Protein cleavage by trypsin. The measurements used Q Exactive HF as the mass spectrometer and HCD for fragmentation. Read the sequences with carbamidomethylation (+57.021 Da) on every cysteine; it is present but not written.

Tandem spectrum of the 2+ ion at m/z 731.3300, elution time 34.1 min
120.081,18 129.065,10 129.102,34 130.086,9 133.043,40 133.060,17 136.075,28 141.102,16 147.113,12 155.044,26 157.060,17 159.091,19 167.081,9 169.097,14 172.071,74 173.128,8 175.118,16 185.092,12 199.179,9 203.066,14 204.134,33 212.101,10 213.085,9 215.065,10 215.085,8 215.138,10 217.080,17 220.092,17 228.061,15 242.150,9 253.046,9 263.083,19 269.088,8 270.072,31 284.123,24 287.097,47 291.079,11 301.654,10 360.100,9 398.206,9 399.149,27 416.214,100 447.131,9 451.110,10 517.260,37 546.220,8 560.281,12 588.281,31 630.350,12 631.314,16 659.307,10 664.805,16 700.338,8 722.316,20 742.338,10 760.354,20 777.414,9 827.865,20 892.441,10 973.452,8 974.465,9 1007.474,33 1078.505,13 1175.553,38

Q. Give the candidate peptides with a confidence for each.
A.
* NGDPADDFLTPDGK	high

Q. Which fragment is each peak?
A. y4 (416.214); b2 (172.071); b3 (287.097); y11 (1175.553); y5 (517.260); y1-18 (129.102); y2 (204.134); y9 (1007.474); y11(2+) (588.281); b3-17 (270.072); int DPAD (399.149); b2-17 (155.044); int DPA (284.123); p-18(2+) (722.316); imm F (120.081); int PA-28 (141.102); int PA (169.097); y10 (1078.505); int DP-28 (185.092); y1 (147.113); y6 (630.350); int PADDFL (659.307); y8 (892.441); int LT (215.138); y7 (777.414); int DP (213.085); y4-18 (398.206); y1-17 (130.086); int PADDF (546.220); b3-18 (269.088)

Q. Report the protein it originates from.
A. Mucin-2 (Fcgbpl1, E9PVG8), residues 199 to 212.

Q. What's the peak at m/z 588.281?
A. The peak at m/z 588.281 is assigned to y11(2+), which represents the last 11 residues (PADDFLTPDGK), charge 2+.